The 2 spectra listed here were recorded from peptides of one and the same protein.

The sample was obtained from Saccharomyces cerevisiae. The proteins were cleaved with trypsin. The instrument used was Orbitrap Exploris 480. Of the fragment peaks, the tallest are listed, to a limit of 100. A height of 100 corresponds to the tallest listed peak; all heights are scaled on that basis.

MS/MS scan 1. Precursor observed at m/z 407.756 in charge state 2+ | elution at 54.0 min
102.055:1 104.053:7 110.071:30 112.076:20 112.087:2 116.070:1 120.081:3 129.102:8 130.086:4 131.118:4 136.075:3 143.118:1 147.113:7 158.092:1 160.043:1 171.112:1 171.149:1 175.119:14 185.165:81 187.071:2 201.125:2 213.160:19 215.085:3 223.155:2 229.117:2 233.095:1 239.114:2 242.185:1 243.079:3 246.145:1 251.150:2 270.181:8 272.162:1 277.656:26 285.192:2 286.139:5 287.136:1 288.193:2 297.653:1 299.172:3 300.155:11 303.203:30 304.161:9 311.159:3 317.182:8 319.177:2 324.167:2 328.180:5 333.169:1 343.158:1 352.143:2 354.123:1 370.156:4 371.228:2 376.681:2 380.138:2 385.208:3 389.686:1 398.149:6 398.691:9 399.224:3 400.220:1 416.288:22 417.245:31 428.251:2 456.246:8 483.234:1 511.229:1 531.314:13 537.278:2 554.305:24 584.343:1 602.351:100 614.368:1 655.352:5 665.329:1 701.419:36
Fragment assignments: y1 +K (147.113), y2 +K(fo) (303.203), y3 +L (416.288), y4 +D (531.314), y5 +A (602.351), y6 +V (701.419), b2 +IV (213.160), b4 +AD (399.224), y1-H2O (129.102), y1-NH3 (130.086), y2-H2O (285.192), y5-H2O (584.343), a2 (185.165), a4 (371.228), VA-CO internal (143.118), VA internal (171.112), AD internal (187.071), DL-CO internal (201.125), DL internal (229.117), LK(fo)-CO internal (242.185), LK(fo) internal (270.181), VAD internal (286.139), ADL internal (300.155), DLK(fo) internal (385.208), ADLK(fo) internal (456.246)
ID: IVADLK(fo)K (confidence 0.90)

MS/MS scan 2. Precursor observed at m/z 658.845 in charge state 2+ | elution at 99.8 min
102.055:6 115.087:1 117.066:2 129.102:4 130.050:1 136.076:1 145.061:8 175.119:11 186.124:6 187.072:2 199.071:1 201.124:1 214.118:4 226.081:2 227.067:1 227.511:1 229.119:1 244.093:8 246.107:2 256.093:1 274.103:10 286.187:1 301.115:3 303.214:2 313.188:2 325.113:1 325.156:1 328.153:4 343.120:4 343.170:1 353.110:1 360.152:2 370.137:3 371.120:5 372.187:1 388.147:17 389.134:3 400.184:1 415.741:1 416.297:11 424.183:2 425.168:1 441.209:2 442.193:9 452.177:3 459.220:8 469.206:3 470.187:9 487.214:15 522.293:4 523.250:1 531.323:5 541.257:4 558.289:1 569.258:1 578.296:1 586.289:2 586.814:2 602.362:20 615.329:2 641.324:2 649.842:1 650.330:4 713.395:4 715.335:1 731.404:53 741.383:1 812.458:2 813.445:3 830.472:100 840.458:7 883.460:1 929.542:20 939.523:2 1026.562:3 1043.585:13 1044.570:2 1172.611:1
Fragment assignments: y1 +R (175.119), y2 +K (303.214), y3 +L (416.297), y4 +D (531.323), y5 +A (602.362), y6 +E (731.404), y7 +V (830.472), y7^2 (415.741), y8 +V (929.542), y9 +N (1043.585), y9^2 (522.293), y10^2 +E (586.814), y11^2 +G (615.329), b2 +SG (145.061), b3 +E (274.103), b4 +N (388.147), b5 +V (487.214), b6 +V (586.289), y2-NH3 (286.187), y6-H2O (713.395), y7-H2O (812.458), y7-NH3 (813.445), y9-NH3 (1026.562), b3-H2O (256.093), b4-H2O (370.137), b4-NH3 (371.120), b5-H2O (469.206), b5-NH3 (470.187), b6-NH3 (569.258), a2 (117.066), a3 (246.107), a4 (360.152), a5 (459.220), a6 (558.289), precursor-H2O^2 (649.842), precursor-NH3^2 (650.330), NV-CO internal (186.124), GE internal (187.072), VE-CO internal (201.124), NV internal (214.118), EN-H2O internal (226.081), VE internal (229.119), EN internal (244.093), GEN internal (301.115), NVV internal (313.188), GENV internal (400.184), imm. E (102.055)
ID: SGENVVEADLKR (confidence 0.99)

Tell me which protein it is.
Cytochrome b-c1 complex subunit 2, mitochondrial (QCR2, P07257).

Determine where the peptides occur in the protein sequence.
SGENVVEADLKR (188-199), IVADLKK (304-310).

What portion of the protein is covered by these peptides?
The sequence coverage is 19 of 368 residues, equal to 5%.